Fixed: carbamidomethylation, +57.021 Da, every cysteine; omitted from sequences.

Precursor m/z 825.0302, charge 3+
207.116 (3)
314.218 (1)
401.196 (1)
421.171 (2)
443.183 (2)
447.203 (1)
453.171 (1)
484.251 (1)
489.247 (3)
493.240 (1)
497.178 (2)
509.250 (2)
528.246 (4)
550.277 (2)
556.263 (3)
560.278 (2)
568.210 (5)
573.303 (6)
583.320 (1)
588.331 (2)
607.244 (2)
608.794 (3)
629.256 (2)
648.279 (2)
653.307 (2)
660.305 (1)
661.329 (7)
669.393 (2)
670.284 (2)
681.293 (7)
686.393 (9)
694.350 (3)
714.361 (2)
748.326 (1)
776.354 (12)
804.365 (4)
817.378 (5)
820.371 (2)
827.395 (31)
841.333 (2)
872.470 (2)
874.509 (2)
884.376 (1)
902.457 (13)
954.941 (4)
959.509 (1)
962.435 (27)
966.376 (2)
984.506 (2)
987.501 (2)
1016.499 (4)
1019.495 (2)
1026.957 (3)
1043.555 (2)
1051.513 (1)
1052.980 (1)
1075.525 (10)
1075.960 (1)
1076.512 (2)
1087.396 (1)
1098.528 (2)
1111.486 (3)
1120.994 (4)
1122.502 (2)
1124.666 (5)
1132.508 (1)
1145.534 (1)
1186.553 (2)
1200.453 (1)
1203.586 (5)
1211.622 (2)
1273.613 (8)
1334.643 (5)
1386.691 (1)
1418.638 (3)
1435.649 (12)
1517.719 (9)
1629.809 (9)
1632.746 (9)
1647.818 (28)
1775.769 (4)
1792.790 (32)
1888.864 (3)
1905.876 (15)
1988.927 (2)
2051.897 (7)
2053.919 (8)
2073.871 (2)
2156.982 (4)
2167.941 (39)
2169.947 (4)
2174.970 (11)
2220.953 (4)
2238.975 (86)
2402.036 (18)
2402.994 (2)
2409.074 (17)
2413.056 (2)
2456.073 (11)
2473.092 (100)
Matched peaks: a2 = 207.116, b4 = 421.171, b5 = 568.210, y10 2+ = 608.794, b6 = 681.293, b7 = 841.333, y7 = 902.457, y8 = 1016.499, y17 2+ = 1026.957, y18-NH3 2+ = 1075.960, b9 = 1087.396, y19-NH3 2+ = 1111.486, y9 = 1145.534, y11 = 1273.613, y12 = 1386.691, y13 = 1517.719, y14 = 1632.746, y15-NH3 = 1775.769, y15 = 1792.790, y16-NH3 = 1888.864, y16 = 1905.876, y18 = 2167.941, y19-CH4SO = 2174.970, y19-H2O = 2220.953, y19 = 2238.975, y20 = 2402.036
Suggested sequence: AYADM[Oxidation]ICDMLGAENPCHVYVK
Reliability: firm, 99%
Modified residues: oxidation on M5
Chemical formula: C105H161N27O34S4
Theoretical neutral mass: 2472.0582 Da
Error: +4.3 ppm
Intensity explained: 40%
Cleavages seen: 14 of 20
Neutral mass: 2472.069 Da
Order taken from the database: P15-K21
Likely co-fragmented peptide: LVTMQIWDTAGQER/2 at m/z 824.42, with y5 = 560.278, y6 = 661.329, b6 = 686.393, y7 = 776.354, b7 = 872.470, y8 = 962.435, b8 = 987.501, y9 = 1075.525, y10 = 1203.586

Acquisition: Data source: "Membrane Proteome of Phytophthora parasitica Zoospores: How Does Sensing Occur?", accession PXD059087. This one is from Phytophthora nicotianae. Recorded for this sample: material: zoospore flagella membrane fraction; time: zoospore stage; medium: V8 liquid medium, then 2% water agar for 7 days, zoospores released in water; extract: membrane-enriched (Mem-PER), SDS-PAGE gel band in-gel tryptic digest. Peptides were produced with trypsin as the protease. Acquisition was done on timsTOF Pro.